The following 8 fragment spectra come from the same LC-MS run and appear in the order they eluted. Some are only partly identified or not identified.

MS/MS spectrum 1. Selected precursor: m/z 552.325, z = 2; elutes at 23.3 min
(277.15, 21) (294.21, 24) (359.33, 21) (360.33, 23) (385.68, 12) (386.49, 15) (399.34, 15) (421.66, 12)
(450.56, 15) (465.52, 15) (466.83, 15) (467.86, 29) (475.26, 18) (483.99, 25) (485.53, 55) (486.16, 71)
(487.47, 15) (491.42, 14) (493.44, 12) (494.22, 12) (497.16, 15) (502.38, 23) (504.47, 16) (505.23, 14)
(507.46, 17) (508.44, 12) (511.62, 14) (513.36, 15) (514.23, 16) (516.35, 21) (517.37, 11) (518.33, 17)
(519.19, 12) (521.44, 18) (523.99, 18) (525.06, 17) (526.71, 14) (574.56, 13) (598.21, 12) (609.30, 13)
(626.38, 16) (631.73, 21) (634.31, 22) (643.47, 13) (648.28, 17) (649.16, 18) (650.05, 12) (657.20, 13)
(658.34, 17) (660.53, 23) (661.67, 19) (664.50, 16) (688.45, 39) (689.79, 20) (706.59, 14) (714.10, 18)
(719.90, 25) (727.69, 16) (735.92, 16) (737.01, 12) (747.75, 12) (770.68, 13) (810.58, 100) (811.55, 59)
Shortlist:
* HRPLAIPGSR (fair, 65%)
* anything else (speculative, 35%)
Fragment matches:
b2-NH3+ 277.15
b2+ 294.21
b4-H2O+ 486.16
b4+ 504.47
b6+ 688.45
y8+ 810.58
y8+ isotope 811.55

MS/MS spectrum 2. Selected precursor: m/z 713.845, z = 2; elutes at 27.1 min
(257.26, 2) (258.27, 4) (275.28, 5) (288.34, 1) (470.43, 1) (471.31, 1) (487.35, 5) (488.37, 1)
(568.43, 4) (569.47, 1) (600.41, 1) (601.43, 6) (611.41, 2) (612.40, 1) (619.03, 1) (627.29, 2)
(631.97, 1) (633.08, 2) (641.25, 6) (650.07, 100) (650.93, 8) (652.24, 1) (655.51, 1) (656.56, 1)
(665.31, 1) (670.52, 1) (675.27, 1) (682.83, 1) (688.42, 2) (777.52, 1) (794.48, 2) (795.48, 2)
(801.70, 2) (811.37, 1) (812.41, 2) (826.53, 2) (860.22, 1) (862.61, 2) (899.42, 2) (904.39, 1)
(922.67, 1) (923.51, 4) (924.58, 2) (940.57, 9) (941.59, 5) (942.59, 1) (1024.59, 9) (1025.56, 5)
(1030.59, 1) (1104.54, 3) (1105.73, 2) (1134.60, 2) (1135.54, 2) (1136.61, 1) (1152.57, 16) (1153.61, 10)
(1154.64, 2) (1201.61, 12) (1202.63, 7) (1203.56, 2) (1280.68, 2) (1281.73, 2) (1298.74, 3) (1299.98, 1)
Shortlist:
* RFALSAMDMEQK (good, 85%)
* anything else (speculative, 15%)
Fragment matches:
y2-NH3+ 258.27
y2+ 275.28
y5+ 650.07
y5+ isotope 650.93
b10-H2O+ 1134.60
b10+ 1152.57
b10+ isotope 1153.61
b11+ 1280.68
b11+ isotope 1281.73

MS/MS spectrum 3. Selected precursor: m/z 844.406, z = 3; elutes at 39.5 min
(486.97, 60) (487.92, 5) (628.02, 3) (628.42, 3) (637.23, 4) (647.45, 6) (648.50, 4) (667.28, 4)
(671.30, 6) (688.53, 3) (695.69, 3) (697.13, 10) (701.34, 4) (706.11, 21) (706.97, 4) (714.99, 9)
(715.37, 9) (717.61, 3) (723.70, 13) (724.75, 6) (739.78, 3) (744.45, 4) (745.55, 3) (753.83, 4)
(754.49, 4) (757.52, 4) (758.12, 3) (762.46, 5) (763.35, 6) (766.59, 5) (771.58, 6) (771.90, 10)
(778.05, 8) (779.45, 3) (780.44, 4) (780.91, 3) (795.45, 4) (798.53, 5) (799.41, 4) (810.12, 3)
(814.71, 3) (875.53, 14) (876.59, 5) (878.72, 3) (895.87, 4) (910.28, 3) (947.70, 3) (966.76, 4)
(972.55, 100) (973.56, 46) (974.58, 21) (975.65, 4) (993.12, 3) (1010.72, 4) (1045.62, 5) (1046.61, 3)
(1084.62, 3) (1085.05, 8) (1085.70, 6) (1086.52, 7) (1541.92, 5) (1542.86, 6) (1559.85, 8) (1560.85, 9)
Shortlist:
* LSYPSHSSADINSSLPPMSTFHR (good, 90%)
Fragment matches:
y8++ 486.97
y5+ 647.45
b14-H2O++ 714.99
y20+++ or b14++ 723.70
b7-H2O+ 754.49
y21+++ 778.05
b15++ 780.44
y7+ 875.53
y7+ isotope 876.59
y8+ 972.55
y8+ isotope 973.56
b10+ 1045.62
b10+ isotope 1046.61
y20++ 1084.62
y9+ 1085.70
b15+ 1559.85
b15+ isotope 1560.85

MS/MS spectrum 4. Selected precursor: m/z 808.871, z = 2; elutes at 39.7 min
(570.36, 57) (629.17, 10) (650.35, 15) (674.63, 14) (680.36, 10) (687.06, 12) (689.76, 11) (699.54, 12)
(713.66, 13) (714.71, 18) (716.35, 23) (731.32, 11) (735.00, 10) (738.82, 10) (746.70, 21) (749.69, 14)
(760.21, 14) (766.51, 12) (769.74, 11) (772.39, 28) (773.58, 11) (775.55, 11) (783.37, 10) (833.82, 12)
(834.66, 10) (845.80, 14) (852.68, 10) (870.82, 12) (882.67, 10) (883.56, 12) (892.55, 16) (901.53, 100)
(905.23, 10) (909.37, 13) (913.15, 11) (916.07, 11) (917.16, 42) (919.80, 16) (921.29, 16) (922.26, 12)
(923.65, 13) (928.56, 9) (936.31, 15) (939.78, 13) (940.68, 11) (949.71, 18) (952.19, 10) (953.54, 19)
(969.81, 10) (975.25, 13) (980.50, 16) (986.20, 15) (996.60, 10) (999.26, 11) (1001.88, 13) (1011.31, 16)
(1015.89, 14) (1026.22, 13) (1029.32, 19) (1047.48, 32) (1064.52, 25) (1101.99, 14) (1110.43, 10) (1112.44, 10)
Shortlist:
* SSSQYYPSFPSNPR (tentative, 60%)
* anything else (tentative, 40%)
Fragment matches:
y5+ 570.36
b6+ 716.35
y8+ 901.53
b9+ 1047.48
y9+ 1064.52

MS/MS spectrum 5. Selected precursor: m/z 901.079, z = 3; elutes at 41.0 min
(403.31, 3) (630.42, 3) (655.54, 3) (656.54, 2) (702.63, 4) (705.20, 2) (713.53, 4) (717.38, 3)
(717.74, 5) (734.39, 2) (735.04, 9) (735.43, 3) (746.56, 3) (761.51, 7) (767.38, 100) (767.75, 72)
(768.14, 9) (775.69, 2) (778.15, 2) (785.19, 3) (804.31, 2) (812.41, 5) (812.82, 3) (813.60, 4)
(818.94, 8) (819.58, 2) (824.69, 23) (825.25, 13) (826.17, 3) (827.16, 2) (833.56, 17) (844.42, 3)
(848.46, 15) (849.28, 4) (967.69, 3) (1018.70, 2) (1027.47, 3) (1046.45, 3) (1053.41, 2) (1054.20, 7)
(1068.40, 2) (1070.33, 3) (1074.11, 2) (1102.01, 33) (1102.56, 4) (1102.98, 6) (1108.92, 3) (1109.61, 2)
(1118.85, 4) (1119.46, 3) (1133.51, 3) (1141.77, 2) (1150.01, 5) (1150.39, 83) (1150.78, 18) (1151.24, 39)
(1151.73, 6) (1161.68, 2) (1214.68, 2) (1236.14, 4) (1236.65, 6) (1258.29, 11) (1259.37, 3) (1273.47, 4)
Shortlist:
* VSSEPPPLSLAGPHPGM[+15.9949]GDAANHMGQM (tentative, 50%)
* VSSEPPPLSLAGPHPGMGDAANHM[+15.9949]GQM (speculative, 30%)
* anything else (speculative, 20%)
Fragment matches for the leading candidate:
b4+ 403.31
y6+ 717.38
y14++ 735.43
y23+++ 767.38
y16++ 812.41
y23++ 1150.39
y25++ 1258.29

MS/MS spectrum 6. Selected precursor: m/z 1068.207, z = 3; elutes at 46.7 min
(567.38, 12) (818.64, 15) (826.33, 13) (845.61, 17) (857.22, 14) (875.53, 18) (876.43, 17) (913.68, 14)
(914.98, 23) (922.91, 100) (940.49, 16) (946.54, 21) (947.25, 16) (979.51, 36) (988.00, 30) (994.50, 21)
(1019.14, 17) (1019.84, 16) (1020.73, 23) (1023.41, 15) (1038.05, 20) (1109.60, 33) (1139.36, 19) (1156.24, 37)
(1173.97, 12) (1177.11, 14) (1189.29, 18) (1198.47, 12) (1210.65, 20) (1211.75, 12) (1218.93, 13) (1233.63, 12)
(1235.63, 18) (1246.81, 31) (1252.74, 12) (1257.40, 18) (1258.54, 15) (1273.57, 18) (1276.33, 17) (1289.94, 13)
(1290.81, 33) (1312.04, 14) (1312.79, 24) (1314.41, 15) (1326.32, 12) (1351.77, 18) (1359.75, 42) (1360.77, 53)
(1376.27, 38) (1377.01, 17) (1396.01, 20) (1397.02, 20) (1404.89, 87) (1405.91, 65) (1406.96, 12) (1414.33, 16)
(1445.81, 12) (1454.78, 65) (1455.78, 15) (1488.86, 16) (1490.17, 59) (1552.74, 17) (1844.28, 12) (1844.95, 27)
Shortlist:
* SHAVGTASDLHGLLPGHGALTTSFTGPMSLGGR (good, 90%)
Fragment matches:
b12++ 567.38
b9+ or b17++ 826.33
y17++ or b18-H2O++ 845.61
y9+ 875.53
y19-H2O++ 913.68
y19++ 922.91
b20++ 946.54
y11+ 1109.60
y24++ 1189.29
y12+ 1210.65
y12+ isotope 1211.75
y25++ or b13+ 1246.81
b14+ 1359.75
y28++ 1376.27
y29++ 1404.89
y31++ 1490.17
y16+ 1552.74

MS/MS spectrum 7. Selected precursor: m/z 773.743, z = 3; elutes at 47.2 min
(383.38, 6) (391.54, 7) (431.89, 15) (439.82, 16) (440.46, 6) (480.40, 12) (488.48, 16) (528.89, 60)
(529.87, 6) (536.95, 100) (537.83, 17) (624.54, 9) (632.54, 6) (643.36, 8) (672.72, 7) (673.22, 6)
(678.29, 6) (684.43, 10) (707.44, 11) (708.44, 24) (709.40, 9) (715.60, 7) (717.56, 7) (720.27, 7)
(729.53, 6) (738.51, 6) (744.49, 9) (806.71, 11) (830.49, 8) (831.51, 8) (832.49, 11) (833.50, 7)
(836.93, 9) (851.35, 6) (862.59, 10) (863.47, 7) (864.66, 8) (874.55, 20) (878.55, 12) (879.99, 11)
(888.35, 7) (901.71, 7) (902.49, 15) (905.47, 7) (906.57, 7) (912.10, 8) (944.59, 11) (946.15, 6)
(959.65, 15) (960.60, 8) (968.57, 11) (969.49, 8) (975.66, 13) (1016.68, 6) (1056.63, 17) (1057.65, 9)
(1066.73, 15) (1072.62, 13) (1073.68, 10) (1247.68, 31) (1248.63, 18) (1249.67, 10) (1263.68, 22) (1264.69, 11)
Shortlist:
* VHNPFLPTPMLPPPPPPPM[+15.9949]AR (good, 85%)
* anything else (speculative, 15%)
Fragment matches:
y8++ 439.82
y9++ 488.48
y10++ 536.95
b11++ 624.54
y6+ 684.43
y13++ 707.44
b6+ 708.44
b6+ isotope 709.40
y15++ 806.71
y8+ 878.55
b8+ 906.57
y9+ or a9+ 975.66
y10+ 1072.62
y10+ isotope 1073.68
b11+ 1247.68
b11+ isotope 1248.63

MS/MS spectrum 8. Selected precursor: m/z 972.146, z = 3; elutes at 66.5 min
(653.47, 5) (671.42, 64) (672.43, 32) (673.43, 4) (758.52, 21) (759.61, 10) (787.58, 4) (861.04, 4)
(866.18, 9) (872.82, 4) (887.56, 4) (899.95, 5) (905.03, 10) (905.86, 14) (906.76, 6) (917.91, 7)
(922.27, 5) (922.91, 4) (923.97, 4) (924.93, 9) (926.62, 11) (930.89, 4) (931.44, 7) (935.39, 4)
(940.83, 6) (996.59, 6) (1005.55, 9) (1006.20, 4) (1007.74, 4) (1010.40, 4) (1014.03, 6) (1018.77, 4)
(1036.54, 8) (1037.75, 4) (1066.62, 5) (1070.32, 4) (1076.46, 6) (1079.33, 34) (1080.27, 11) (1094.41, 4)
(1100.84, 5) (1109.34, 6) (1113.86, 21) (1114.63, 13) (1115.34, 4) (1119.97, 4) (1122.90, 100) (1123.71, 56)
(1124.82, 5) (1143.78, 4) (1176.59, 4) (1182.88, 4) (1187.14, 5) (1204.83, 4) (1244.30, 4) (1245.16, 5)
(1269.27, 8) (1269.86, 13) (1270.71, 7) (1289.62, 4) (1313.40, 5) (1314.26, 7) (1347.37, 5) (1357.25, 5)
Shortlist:
* MAALGTDKELSDLLDFSAMFSPPVSSGK (good, 90%)
Fragment matches:
y7-H2O+ 653.47
y7+ 671.42
y7+ isotope 672.43
y8+ 758.52
y8+ isotope 759.61
b15++ 787.58
b16++ 861.04
y9-H2O+ 887.56
b19++ 1005.55
y10+ 1036.54
b20++ 1079.33
b21-H2O++ 1113.86
b21++ 1122.90
b24++ 1269.27

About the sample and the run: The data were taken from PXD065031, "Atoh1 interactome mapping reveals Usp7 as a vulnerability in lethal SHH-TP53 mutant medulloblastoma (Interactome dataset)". The analysed material came from Mus musculus. The study maps the interactome of the proneural transcription factor Atoh1 in Sonic Hedgehog medulloblastoma to find regulators of its stability. Flag-HA tagged Atoh1 complexes were tandem affinity purified from mouse SHH medulloblastoma tumors arising from Atoh1-expressing Ptch1+/- granule neuron progenitors, and the co-purified proteins were identified by mass spectrometry. This identified the deubiquitinase Usp7. Tumor lysate (TAP buffer) tandem affinity purified with anti-Flag M2 then anti-HA beads; on-bead trypsin digestion; MudPIT analysis on Easy nano-LC coupled to LTQ Orbitrap Velos. Sample conditions: material: SHH medulloblastoma tumor; health: SHH medulloblastoma; extract: Flag/HA tandem affinity purification, on-bead trypsin digest. The peptides result from digestion with trypsin. Data were collected with CID fragmentation on LTQ Orbitrap Velos. Low-resolution MS/MS; allow 0.5 m/z on fragment masses.